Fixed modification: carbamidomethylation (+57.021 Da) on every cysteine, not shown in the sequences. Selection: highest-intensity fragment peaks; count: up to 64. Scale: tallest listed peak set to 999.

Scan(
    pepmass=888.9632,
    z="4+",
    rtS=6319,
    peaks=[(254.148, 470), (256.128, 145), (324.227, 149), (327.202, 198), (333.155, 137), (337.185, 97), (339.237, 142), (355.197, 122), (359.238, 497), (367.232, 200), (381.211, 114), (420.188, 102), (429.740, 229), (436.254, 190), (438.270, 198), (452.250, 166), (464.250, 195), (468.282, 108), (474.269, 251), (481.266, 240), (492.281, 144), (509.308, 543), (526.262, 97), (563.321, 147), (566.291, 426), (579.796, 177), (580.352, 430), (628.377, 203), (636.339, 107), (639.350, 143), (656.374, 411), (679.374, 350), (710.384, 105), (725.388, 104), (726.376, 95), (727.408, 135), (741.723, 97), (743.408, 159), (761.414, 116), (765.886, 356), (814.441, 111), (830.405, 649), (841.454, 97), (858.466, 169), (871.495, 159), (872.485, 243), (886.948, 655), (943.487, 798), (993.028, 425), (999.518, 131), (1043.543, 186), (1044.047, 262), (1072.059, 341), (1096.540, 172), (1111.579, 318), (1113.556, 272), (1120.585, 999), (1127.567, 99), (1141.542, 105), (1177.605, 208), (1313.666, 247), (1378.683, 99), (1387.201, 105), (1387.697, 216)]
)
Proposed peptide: SIPGVLNVFSGQNPGTVLIECVLGQDLRDDIAR [99%]
Chemical formula: C154H254N44O50S | Monoisotopic mass: 3551.8406 Da | Matched intensity: 59% | Cleavages seen: 16 of 32 | Organism: Nitrospira moscoviensis
Peaks accounted for:
PGV internal 254.15
PGT internal 256.13
a4 327.20
b4-H2O 337.19
b4 355.20
y3 359.24
IPGV internal 367.23
FSGQ internal 420.19
y7++ 429.74
b5-H2O 436.25
PGTVL internal 468.28
y4 474.27
y10++ 579.80
y11++ 636.34
y13++ 765.89
y14++ 830.41
y7-NH3 841.45
y7 858.47
y15++ 886.95
y16++ 943.49
y17++ 993.03
y18++ 1043.54
y18++ M+1 1044.05
y19++ 1072.06
y20-H2O++ 1111.58
y20++ 1120.59
y10-NH3 1141.54
y21++ 1177.61
b13 1313.67
y25-NH3++ 1378.68
y25++ 1387.20
y25++ M+1 1387.70

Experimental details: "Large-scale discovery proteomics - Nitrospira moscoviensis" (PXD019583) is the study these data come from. The sample under study is from Nitrospira moscoviensis. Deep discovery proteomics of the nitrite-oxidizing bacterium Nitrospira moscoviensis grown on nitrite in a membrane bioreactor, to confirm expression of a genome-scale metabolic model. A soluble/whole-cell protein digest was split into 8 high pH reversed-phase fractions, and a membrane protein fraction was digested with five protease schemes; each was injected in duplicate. Conditions of this sample: run type: fraction series; strain: M-1; genome: NZ_CP011801.1; material: cells; medium: NOB mineral salts medium with nitrite; setting: membrane bioreactor, steady state; extract: soluble protein fraction, high pH reversed-phase fractionated; fraction: high pH fraction 8. enzyme=trypsin. Mass spectrometer used: Q Exactive.